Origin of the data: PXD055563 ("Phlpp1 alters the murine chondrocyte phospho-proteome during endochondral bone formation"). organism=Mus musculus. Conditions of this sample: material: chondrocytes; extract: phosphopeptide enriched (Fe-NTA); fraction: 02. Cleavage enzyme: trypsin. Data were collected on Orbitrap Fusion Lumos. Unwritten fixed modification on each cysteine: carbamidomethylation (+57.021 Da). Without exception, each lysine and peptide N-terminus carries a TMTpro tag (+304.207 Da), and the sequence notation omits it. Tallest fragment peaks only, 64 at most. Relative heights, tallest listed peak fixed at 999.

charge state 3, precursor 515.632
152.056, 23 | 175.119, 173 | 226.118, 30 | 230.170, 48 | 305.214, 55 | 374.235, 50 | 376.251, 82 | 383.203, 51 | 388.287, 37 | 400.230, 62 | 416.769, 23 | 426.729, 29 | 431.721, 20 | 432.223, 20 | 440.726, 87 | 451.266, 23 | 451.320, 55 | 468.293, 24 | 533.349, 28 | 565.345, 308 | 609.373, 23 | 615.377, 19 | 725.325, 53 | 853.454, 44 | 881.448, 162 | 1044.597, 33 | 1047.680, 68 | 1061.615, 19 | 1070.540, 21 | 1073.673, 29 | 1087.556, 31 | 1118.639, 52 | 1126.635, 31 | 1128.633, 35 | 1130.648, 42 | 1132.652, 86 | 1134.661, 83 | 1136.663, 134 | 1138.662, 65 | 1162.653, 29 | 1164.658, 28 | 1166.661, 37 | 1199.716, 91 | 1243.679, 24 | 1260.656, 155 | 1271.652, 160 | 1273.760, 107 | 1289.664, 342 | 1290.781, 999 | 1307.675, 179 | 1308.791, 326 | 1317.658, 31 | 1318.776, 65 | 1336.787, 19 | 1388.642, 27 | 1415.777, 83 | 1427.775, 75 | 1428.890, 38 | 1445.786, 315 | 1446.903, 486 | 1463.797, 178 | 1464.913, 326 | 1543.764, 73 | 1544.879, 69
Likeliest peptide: S(+79.97)IQKPQR
Certainty: good, 85%
Not ruled out: -
Calculated monoisotopic mass: 1543.8733 Da | Bond coverage: 4 of 6 | Protein match: Inactive tyrosine-protein kinase PEAK1 (Peak1, Q69Z38) | Location: 1256-1262 | Measured neutral mass: 1543.874 Da
Labelled peaks:
y1	175.12
intact tag	305.21
y3-NH3	383.20
y3	400.23
y4^2	416.77
b3-H3PO4	615.38
b4-H3PO4	1047.68
y6	1073.67
b4-NH3	1128.63
precursor	1544.88